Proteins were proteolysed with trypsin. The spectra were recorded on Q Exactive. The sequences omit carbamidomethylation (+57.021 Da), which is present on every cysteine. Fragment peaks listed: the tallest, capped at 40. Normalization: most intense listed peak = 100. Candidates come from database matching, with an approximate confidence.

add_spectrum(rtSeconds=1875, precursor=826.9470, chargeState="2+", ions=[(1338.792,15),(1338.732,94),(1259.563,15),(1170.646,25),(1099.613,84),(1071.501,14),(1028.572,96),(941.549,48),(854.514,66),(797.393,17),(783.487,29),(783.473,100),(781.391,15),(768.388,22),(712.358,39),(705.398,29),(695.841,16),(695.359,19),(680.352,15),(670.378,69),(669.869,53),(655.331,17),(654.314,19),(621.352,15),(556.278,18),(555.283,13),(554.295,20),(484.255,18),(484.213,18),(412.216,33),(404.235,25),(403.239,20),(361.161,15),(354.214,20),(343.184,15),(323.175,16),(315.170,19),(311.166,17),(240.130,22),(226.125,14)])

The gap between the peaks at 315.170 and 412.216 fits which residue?
The peaks are 97.046 apart, matching proline (P) with residue mass 97.053.

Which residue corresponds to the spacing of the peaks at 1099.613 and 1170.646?
They sit 71.033 apart, and that matches alanine (A) (residue mass 71.037).

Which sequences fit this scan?
1) ATAAPAAASSAPGLIEVR (prob. 99%)

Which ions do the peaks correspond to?
315.170 = b4, 412.216 = b5, 554.295 = b7, 621.352 = y13^2, 669.869 = y14^2, 705.398 = y15^2, 712.358 = b9, 781.391 = b10-H2O, 783.473 = y7, 854.514 = y8, 941.549 = y9, 1028.572 = y10, 1099.613 = y11, 1170.646 = y12, 1338.732 = y14